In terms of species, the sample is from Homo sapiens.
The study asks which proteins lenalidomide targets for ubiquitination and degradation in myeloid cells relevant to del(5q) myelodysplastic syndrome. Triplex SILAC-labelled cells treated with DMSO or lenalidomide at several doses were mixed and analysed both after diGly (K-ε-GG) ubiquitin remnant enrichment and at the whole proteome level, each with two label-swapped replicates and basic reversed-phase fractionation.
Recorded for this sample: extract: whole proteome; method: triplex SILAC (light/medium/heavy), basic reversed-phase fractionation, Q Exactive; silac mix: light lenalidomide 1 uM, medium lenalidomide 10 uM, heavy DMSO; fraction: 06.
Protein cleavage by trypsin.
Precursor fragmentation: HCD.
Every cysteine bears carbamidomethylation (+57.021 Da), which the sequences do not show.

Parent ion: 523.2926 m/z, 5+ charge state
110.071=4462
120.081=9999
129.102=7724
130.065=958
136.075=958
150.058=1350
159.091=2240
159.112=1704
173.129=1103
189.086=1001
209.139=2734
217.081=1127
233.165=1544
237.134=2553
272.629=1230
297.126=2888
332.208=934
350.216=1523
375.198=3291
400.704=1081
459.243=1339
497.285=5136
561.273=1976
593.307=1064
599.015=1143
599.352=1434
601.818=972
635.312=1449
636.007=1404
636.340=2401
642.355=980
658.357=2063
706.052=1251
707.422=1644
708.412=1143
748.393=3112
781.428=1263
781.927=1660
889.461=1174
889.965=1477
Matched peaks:
- 375.20: y4
- 561.27: y5
- 601.82: y10^2
- 658.36: y11^2
- 781.43: y13^2
- 889.46: y15^2
- 593.31: y15^3
- 636.01: y16^3
- 706.05: y18^3
- 237.13: b2
- 350.22: b3
- 497.29: b4
- 707.42: b6
- 599.02: b15^3
- 129.10: y1-18
- 272.63: y5-17^2
- 400.70: y7-18^2
- 332.21: b3-18
- 209.14: a2
- 189.09: int SE-28
- 217.08: int SE
- 110.07: imm. H
- 120.08: imm. F
- 159.09: imm. W
- 599.35: b15^3+i
- 636.34: y16^3+i
- 781.93: y13^2+i
- 889.97: y15^2+i
Leading candidate: HVLFPLKSEFVILRDEKWGGNK
How sure: 99%
Theoretical neutral mass: 2611.4275 Da
Explained intensity: 78%
Bond coverage: 11 of 21
Protein match: Tyrosine--tRNA ligase, cytoplasmic (YARS1, P54577)
Residues the ladder does not order: H1-V2, P5-L6, S8-E9, F10-V11, L13-D15, E16-K17, G19-K22